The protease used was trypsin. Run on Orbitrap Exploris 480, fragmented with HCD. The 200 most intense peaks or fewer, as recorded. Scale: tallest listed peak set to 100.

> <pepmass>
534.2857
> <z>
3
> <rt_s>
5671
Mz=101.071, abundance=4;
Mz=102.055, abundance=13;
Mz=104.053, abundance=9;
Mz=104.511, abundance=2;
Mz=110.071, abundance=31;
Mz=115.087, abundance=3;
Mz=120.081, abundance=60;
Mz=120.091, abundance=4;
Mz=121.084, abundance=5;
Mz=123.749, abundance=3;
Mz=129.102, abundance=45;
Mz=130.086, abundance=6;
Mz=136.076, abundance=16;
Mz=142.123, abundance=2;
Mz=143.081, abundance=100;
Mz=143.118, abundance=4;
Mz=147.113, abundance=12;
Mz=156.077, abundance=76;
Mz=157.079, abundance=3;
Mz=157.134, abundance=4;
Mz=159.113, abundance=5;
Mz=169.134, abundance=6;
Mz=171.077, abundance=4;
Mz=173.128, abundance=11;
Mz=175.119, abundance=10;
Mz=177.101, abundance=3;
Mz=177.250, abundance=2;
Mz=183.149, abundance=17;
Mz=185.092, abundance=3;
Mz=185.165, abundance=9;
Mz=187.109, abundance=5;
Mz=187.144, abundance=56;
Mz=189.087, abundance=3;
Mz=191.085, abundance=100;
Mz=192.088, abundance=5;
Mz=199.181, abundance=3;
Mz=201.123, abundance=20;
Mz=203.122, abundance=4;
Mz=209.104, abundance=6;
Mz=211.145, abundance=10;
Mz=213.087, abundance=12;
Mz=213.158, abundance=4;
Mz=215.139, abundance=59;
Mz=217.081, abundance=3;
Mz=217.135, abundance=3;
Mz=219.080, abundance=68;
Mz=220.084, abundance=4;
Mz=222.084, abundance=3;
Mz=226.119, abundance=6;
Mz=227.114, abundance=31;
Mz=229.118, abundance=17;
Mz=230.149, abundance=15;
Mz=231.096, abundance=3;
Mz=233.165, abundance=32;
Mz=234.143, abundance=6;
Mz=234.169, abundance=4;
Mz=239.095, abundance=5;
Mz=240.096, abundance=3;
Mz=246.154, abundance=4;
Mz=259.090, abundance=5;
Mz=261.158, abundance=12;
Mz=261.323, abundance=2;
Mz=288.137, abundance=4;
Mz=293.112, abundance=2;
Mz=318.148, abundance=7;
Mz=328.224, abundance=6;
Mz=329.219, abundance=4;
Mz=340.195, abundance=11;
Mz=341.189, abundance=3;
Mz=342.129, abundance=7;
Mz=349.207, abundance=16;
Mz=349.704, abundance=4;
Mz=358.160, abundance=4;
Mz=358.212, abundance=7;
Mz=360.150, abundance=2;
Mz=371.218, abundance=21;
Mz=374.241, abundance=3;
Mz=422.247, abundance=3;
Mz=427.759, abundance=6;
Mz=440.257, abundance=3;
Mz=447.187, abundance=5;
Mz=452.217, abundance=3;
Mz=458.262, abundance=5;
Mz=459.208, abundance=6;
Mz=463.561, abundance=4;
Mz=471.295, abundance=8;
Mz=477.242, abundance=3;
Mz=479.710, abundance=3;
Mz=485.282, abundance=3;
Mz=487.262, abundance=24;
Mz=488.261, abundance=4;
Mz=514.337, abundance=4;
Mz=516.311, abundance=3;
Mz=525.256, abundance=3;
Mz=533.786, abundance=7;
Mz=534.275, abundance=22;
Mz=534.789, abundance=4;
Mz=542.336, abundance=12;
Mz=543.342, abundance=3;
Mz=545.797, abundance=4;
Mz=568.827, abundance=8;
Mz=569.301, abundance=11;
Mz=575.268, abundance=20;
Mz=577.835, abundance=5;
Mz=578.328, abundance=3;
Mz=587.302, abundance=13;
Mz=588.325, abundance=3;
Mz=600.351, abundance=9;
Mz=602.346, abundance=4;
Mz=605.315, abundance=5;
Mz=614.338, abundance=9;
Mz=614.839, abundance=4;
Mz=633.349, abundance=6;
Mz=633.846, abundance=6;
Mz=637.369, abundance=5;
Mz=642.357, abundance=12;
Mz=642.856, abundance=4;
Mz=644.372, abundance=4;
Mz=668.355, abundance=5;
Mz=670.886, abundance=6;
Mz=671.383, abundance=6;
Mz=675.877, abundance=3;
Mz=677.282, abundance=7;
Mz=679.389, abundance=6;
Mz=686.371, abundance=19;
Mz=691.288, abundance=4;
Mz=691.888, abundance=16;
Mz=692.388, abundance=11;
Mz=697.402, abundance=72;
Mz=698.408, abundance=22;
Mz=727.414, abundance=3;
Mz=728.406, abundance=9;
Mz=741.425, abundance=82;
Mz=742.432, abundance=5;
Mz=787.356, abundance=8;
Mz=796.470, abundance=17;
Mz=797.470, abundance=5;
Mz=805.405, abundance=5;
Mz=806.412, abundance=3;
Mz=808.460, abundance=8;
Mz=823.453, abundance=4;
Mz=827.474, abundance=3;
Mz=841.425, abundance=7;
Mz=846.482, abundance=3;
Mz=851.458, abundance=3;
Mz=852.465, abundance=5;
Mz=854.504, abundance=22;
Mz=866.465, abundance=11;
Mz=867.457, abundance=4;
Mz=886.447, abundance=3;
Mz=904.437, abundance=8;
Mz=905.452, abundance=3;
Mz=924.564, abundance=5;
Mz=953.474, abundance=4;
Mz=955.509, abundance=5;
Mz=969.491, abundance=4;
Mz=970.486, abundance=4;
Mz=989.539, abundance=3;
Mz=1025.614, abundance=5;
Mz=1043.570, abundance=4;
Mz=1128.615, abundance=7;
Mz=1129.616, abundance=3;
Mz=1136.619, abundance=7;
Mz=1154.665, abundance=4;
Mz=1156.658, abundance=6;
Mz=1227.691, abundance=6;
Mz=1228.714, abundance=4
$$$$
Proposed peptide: SMVEETKVPLFLAH - near certain, 99%
Monoisotopic mass: 1599.8331 Da | Intensity explained: 42% | Bond coverage: 12 of 13 | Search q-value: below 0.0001
Fragment ions: Imm-E (102.06) | Imm-M (104.05) | Imm-H (110.07) | Imm-F (120.08) | Imm-F isotope (121.08) | y1 (156.08) | y1 isotope (157.08) | a2 (191.09) | a2 isotope (192.09) | y2-18 (209.10) | b2 (219.08) | b2 isotope (220.08) | y2 (227.11) | b3 (318.15) | internal TKV (329.22) | y3 (340.20) | y6^2 (349.21) | internal VEE (358.16) | internal PLF (358.21) | internal LFL (374.24) | b4 (447.19) | internal ETKV (458.26) | internal VEET (459.21) | internal PLFL (471.30) | y4 (487.26) | y4 isotope (488.26) | internal PLFLA (542.34) | internal PLFLA isotope (543.34) | y10-18^2 (568.83) | y10^2 (577.84) | y5 (600.35) | y11-18^2 (633.35) | y11-18^2 isotope (633.85) | y11^2 (642.36) | y11^2 isotope (642.86) | b6 (677.28) | y12^2 (691.89) | y12^2 isotope (692.39) | y6 (697.40) | y6 isotope (698.41) | b7-18 (787.36) | y7 (796.47) | y7 isotope (797.47) | b8 (904.44) | y8 (924.56) | y9 (1025.61) | y10 (1154.67)
Another precursor seems to contribute: TLLPQLIDR [z=2] - y1 (175.12) | b2 (215.14) | b3 (328.22) | y4 (516.31) | y5 (644.37) | y6 (741.43) | y7 (854.50)